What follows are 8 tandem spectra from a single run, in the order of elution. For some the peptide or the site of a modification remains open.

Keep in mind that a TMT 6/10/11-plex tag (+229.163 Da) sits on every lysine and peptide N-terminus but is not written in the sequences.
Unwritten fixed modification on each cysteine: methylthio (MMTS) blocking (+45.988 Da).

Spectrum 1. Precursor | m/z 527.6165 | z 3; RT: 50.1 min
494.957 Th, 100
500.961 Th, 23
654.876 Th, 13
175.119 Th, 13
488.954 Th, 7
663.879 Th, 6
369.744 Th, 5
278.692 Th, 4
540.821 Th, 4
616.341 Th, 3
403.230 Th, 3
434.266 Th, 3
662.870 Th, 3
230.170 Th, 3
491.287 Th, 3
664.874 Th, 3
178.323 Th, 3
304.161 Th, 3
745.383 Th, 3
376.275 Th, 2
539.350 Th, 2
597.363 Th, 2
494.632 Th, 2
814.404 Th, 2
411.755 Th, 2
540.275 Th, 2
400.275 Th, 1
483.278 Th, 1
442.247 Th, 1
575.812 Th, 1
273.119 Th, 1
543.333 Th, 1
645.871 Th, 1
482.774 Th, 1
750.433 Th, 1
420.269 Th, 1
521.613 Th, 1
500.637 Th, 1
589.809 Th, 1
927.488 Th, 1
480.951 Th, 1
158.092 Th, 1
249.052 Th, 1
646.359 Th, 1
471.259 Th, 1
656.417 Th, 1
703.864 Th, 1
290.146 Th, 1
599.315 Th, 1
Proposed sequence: GIRLS[Phospho]ENVIDR, probability 99%
Bonds covered: 8 of 10
Protein: MICOS complex subunit Mic19 (Chchd3, Q9CRB9)
Order taken from the database: G1-I2, L4-S5
Ion assignments:
  175.12 y(1)+
  290.15 y(2)+
  403.23 y(3)+
  616.34 y(5)+
  745.38 y(6)+
  400.28 b(2)+
  278.69 b(3)++
  540.28 b(7)++
  589.81 b(8)++
  703.86 b(10)++
  158.09 y(1)-NH3+
  273.12 y(2)-NH3+
  599.32 y(5)-NH3+
  814.40 y(7)-H3PO4+
  927.49 y(8)-H3PO4+
  539.35 b(3)-NH3+
  369.74 b(5)-H3PO4++
  434.27 b(6)-H3PO4++
  491.29 b(7)-H3PO4++
  540.82 b(8)-H3PO4++
  597.36 b(9)-H3PO4++
  654.88 b(10)-H3PO4++
  494.96 prec-H3PO4+++
  521.61 prec-H2O+++
  230.17 tag ion

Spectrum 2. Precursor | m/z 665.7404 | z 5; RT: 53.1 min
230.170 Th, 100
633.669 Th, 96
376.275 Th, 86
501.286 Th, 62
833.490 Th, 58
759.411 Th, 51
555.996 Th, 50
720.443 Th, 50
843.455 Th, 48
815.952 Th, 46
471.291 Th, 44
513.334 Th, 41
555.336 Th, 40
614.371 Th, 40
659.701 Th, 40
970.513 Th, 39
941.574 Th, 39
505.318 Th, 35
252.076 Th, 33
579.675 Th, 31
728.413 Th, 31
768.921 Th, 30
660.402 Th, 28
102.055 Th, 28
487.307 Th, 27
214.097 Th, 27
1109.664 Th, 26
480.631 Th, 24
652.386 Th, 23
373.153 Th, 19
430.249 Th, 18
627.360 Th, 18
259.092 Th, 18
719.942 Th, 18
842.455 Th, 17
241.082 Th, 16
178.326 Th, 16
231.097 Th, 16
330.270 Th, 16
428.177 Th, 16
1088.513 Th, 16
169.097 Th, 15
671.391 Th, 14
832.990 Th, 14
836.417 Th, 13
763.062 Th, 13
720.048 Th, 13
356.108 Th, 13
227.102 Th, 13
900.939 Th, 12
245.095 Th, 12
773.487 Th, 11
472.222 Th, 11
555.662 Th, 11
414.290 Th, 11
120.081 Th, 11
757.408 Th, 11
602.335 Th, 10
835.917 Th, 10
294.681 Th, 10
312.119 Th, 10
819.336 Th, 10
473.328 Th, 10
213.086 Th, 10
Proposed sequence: EAALNNQPM[Oxidation]QVM[Oxidation]AEPSNEPAPALFHK, probability 99%
Bonds covered: 13 of 25
Protein: Histone-lysine N-methyltransferase Smyd1 (Smyd1, P97443)
Order taken from the database: E1-A2, P8-E14, P15-E18, P19-A20, P21-A22
Ion assignments:
  376.28 y(1)+
  513.33 y(2)+
  660.40 y(3)+
  773.49 y(4)+
  941.57 y(6)+
  471.29 y(6)++
  1109.66 y(8)+
  555.34 y(8)++
  768.92 y(12)++
  430.25 b(2)+
  501.29 b(3)+
  614.37 b(4)+
  728.41 b(5)+
  842.46 b(6)+
  970.51 b(7)+
  373.15 int QPM[Oxidation]
  428.18 int EPSN
  472.22 int PM[Oxidation]QV
  102.06 imm. E
  120.08 imm. F
  230.17 tag ion

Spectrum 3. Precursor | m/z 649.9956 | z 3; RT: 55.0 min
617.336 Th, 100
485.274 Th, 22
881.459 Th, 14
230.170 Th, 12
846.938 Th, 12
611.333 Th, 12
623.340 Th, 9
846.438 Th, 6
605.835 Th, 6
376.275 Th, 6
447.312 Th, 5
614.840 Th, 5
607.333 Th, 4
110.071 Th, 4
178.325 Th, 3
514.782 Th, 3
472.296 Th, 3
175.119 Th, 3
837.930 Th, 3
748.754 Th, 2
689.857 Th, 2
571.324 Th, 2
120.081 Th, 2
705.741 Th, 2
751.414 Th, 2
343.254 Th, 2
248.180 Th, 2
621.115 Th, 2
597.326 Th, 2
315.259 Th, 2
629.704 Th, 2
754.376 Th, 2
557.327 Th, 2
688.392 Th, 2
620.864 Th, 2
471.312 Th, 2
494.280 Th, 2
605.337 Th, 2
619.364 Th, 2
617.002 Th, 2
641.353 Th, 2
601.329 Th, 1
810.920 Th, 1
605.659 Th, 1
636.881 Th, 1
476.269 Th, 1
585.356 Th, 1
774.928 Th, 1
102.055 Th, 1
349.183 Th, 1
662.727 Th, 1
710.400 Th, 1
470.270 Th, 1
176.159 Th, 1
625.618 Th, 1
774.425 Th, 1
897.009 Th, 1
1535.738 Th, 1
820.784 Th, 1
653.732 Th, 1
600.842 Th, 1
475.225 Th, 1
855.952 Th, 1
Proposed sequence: LEFFDHKGS[Phospho]SSR, probability 98%
Bonds covered: 7 of 11
Protein: Docking protein 1 (Dok1, P97465)
Order taken from the database: F4-D5, H6-K7, G8-S9
Ion assignments:
  175.12 y(1)+
  349.18 y(3)+
  343.25 b(1)+
  472.30 b(2)+
  619.36 b(3)+
  881.46 b(5)+
  688.39 b(7)++
  475.23 y(5)-H3PO4+
  485.27 y(7)-H3PO4++
  689.86 y(10)-H3PO4++
  754.38 y(11)-H3PO4++
  751.41 b(9)-H3PO4++
  315.26 a(1)+
  617.34 prec-H3PO4+++
  102.06 imm. E
  110.07 imm. H
  120.08 imm. F
  230.17 tag ion

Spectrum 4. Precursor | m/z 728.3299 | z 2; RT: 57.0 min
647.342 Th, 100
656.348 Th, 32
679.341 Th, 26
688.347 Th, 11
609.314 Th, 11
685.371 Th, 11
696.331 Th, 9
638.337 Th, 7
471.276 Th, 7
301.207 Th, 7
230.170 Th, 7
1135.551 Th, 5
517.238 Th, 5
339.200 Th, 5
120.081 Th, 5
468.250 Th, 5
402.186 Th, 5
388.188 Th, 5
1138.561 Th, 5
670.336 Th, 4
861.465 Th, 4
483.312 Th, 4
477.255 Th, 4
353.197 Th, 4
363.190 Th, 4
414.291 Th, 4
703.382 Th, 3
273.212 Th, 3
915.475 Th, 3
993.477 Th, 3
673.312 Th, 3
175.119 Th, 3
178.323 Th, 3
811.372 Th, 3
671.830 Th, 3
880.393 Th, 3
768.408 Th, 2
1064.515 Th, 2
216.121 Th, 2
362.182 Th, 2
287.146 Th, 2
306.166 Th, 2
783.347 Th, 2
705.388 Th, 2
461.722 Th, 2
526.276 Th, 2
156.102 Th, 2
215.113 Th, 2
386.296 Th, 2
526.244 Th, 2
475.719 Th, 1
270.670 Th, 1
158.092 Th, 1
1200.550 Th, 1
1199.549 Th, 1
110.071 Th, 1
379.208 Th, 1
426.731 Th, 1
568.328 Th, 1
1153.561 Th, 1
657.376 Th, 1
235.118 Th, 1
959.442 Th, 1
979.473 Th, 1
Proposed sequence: AIS[Phospho]SDM[Oxidation]FFGR, probability 90% / AISS[Phospho]DM[Oxidation]FFGR, probability 5%
Bonds covered: 6 of 9
Protein: ADP-ribosylation factor GTPase-activating protein 2 (Arfgap2, Q99K28)
Order taken from the database: S3-D5, F8-G9
Ion assignments (best match):
  175.12 y(1)+
  379.21 y(3)+
  526.28 y(4)+
  673.31 y(5)+
  301.21 b(1)+
  414.29 b(2)+
  783.35 b(5)+
  158.09 y(1)-NH3+
  215.11 y(2)-NH3+
  362.18 y(3)-NH3+
  609.31 y(5)-CH4SO+
  811.37 y(7)-CH4SO+
  483.31 b(3)-H3PO4+
  685.37 b(5)-H3PO4+
  979.47 b(7)-H3PO4+
  273.21 a(1)+
  386.30 a(2)+
  679.34 prec-H3PO4++
  696.33 prec-CH4SO++
  120.08 imm. F
  230.17 tag ion

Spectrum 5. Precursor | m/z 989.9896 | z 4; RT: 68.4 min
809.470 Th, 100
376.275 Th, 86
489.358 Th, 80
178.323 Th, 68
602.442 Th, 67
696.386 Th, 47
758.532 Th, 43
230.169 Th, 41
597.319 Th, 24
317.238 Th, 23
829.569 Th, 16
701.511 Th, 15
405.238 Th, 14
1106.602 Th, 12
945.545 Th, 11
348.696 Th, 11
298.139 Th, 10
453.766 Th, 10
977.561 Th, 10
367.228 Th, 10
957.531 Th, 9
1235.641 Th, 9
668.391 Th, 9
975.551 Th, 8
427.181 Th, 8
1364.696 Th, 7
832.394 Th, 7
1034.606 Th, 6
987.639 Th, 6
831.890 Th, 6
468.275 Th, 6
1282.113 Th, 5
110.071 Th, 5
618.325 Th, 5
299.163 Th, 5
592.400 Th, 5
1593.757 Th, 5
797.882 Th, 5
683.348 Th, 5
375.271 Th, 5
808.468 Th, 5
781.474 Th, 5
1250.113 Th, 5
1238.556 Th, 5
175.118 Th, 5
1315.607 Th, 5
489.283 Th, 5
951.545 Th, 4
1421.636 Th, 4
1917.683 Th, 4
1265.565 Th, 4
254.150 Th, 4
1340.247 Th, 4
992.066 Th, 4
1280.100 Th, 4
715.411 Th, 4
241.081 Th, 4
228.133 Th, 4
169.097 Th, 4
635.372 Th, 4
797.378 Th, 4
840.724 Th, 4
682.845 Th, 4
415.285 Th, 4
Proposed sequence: HTEVLPAEEENDS[Phospho]LGTESSHGAGALESAAGVLIK, probability 70% / HTEVLPAEEENDSLGTESS[Phospho]HGAGALESAAGVLIK, probability 10% / HTEVLPAEEENDSLGTES[Phospho]SHGAGALESAAGVLIK, probability 10% / HTEVLPAEEENDSLGT[Phospho]ESSHGAGALESAAGVLIK, probability 5%
Protein: Enhancer of mRNA-decapping protein 4 (Edc4, Q3UJB9)
Ion assignments (best match):
  376.28 y(1)+
  489.36 y(2)+
  602.44 y(3)+
  701.51 y(4)+
  758.53 y(5)+
  829.57 y(6)+
  415.29 y(6)++
  987.64 y(8)+
  367.23 b(1)+
  468.28 b(2)+
  597.32 b(3)+
  299.16 b(3)++
  696.39 b(4)+
  348.70 b(4)++
  809.47 b(5)+
  405.24 b(5)++
  453.77 b(6)++
  977.56 b(7)+
  489.28 b(7)++
  1106.60 b(8)+
  1235.64 b(9)+
  618.33 b(9)++
  1364.70 b(10)+
  682.85 b(10)++
  1593.76 b(12)+
  797.38 b(12)++
  831.89 b(13)-H3PO4++
  1280.10 b(23)-H3PO4++
  1315.61 b(24)-H3PO4++
  668.39 a(4)+
  781.47 a(5)+
  169.10 int PA
  228.13 int AGV
  298.14 int PAE
  427.18 int PAEE
  110.07 imm. H
  230.17 tag ion
  683.35 b(10)++ iso1
  797.88 b(12)++ iso1
  832.39 b(13)-H3PO4++ iso1

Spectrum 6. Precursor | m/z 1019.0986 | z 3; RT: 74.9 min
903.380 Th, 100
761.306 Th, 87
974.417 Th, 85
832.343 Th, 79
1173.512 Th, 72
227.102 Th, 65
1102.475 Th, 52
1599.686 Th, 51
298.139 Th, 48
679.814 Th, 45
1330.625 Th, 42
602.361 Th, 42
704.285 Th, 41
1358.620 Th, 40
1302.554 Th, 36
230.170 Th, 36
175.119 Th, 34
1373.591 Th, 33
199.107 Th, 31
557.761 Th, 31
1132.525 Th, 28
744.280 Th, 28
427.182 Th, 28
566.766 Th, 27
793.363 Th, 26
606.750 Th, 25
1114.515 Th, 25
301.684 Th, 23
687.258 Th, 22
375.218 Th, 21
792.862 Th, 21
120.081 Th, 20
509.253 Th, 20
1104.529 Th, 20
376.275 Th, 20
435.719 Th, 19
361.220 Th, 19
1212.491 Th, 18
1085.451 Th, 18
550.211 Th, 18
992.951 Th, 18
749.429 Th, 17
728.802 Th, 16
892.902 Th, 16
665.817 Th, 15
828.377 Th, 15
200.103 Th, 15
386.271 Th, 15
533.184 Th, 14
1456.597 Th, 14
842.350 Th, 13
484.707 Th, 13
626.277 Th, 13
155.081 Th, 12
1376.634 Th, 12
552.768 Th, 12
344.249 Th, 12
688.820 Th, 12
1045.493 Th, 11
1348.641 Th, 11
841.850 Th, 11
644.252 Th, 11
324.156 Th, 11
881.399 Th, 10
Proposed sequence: RFS[Phospho]FCFSPEPEAEAQAAAGPGPCER, probability 99%
Bonds covered: 13 of 24
Protein: Sequestosome-1 (Sqstm1, Q64337)
Order taken from the database: F2-E9, P10-E11, P20-G21, P22-E24
Ion assignments:
  175.12 y(1)+
  550.21 y(4)+
  704.29 y(6)+
  761.31 y(7)+
  832.34 y(8)+
  903.38 y(9)+
  974.42 y(10)+
  1102.48 y(11)+
  1173.51 y(12)+
  1302.55 y(13)+
  1373.59 y(14)+
  1599.69 y(16)+
  386.27 b(1)+
  1456.60 b(9)+
  728.80 b(9)++
  841.85 b(11)++
  533.18 y(4)-NH3+
  687.26 y(6)-NH3+
  744.28 y(7)-NH3+
  1085.45 y(11)-NH3+
  602.36 b(3)-H3PO4+
  301.68 b(3)-H3PO4++
  749.43 b(4)-H3PO4+
  375.22 b(4)-H3PO4++
  1045.49 b(6)-H3PO4+
  1132.53 b(7)-H3PO4+
  1212.49 b(7)-H2O+
  566.77 b(7)-H3PO4++
  606.75 b(7)-H2O++
  1358.62 b(9)-H3PO4+
  679.81 b(9)-H3PO4++
  792.86 b(11)-H3PO4++
  828.38 b(12)-H3PO4++
  892.90 b(13)-H3PO4++
  155.08 int GP
  199.11 int PE-CO
  200.10 int AQ
  227.10 int PE
  298.14 int PEA
  324.16 int PEP
  427.18 int EPEA
  626.28 int PEAEAQ
  120.08 imm. F
  230.17 tag ion
  793.36 b(11)-H3PO4++ iso1
  842.35 b(11)++ iso1

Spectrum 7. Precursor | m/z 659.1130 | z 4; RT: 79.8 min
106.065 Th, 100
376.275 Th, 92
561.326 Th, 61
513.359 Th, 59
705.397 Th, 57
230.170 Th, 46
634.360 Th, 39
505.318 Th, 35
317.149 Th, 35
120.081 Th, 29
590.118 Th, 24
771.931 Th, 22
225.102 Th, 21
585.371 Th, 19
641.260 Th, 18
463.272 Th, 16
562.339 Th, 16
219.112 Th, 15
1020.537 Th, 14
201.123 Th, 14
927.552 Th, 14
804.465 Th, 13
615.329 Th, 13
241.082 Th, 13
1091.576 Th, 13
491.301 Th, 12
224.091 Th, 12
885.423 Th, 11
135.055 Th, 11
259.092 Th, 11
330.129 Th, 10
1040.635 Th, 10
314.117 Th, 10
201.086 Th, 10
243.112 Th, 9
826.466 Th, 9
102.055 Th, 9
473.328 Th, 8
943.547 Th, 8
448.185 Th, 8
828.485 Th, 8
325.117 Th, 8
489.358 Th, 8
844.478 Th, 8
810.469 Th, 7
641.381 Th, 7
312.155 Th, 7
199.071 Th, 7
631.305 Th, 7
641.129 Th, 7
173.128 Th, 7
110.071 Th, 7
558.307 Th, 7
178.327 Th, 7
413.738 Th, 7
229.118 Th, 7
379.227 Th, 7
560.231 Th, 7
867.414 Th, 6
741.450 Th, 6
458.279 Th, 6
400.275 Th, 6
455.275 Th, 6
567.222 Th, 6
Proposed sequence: LGIPMSVLM[Oxidation]GANIASEVAEEK, probability 95%
Bonds covered: 13 of 20
Protein: Glycerol-3-phosphate dehydrogenase [NAD(+)], cytoplasmic (Gpd1, P13707)
Order taken from the database: L1-G2, P4-M5, M9-I13, S15-E16
Ion assignments:
  376.28 y(1)+
  505.32 y(2)+
  634.36 y(3)+
  705.40 y(4)+
  804.47 y(5)+
  1020.54 y(7)+
  1091.58 y(8)+
  400.28 b(2)+
  513.36 b(3)+
  741.45 b(5)+
  828.49 b(6)+
  927.55 b(7)+
  1040.64 b(8)+
  810.47 b(6)-H2O+
  330.13 int AEE
  102.06 imm. E
  230.17 tag ion

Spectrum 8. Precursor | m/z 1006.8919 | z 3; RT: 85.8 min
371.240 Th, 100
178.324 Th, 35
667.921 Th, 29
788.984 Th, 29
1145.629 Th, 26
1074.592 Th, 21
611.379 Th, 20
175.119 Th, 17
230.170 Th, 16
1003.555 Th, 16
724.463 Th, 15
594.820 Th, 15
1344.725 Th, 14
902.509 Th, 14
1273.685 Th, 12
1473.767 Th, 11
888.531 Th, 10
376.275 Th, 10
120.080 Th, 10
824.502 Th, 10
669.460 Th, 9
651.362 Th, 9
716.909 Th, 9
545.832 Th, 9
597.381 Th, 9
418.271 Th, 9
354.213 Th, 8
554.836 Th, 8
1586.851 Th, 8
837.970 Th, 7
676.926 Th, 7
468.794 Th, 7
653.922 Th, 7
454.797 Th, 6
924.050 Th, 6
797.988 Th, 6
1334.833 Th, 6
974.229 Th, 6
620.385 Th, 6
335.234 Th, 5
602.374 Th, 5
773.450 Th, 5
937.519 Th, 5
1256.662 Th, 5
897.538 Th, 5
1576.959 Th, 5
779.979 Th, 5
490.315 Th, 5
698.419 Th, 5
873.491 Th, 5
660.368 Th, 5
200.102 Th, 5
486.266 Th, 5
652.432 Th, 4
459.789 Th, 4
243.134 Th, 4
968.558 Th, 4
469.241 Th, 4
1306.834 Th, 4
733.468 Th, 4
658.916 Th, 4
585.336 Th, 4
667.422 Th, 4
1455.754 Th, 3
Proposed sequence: GLLRPS[Phospho]TATLLLEAQAATGFLVDPVR, probability 95%
Bonds covered: 15 of 25
Protein: Plectin (Plec, Q9QXS1)
Order taken from the database: G1-R4, P5-L10, G19-F20, P24-V25
Ion assignments:
  175.12 y(1)+
  371.24 y(3)+
  486.27 y(4)+
  585.34 y(5)+
  698.42 y(6)+
  902.51 y(8)+
  1003.56 y(9)+
  1074.59 y(10)+
  1145.63 y(11)+
  1273.69 y(12)+
  1344.73 y(13)+
  1473.77 y(14)+
  1586.85 y(15)+
  669.46 b(4)+
  335.23 b(4)++
  660.37 b(10)++
  716.91 b(11)++
  773.45 b(12)++
  837.97 b(13)++
  873.49 b(14)++
  937.52 b(15)++
  354.21 y(3)-NH3+
  469.24 y(4)-NH3+
  1256.66 y(12)-NH3+
  1455.75 y(14)-H2O+
  652.43 b(4)-NH3+
  418.27 b(6)-H3PO4++
  468.79 b(7)-H3PO4++
  554.84 b(9)-H3PO4++
  594.82 b(9)-H2O++
  611.38 b(10)-H3PO4++
  651.36 b(10)-H2O++
  1334.83 b(11)-H3PO4+
  667.92 b(11)-H3PO4++
  724.46 b(12)-H3PO4++
  1576.96 b(13)-H3PO4+
  788.98 b(13)-H3PO4++
  824.50 b(14)-H3PO4++
  888.53 b(15)-H3PO4++
  924.05 b(16)-H3PO4++
  974.23 prec-H3PO4+++
  200.10 int AQ
  243.13 int LE
  120.08 imm. F
  230.17 tag ion

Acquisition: Species: Mus musculus. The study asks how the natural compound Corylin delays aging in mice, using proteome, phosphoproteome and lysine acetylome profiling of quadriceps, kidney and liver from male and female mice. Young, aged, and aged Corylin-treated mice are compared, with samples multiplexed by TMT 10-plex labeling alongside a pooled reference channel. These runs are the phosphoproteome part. The sample: strain: C57BL/6J; material: quadriceps muscle; extract: TiO2 phosphopeptide enrichment (acetyl-lysine flow-through); sex: female; mixed groups: young, aged, aged + Corylin, pooled reference. Protein cleavage by trypsin. Acquired on Orbitrap Fusion Lumos.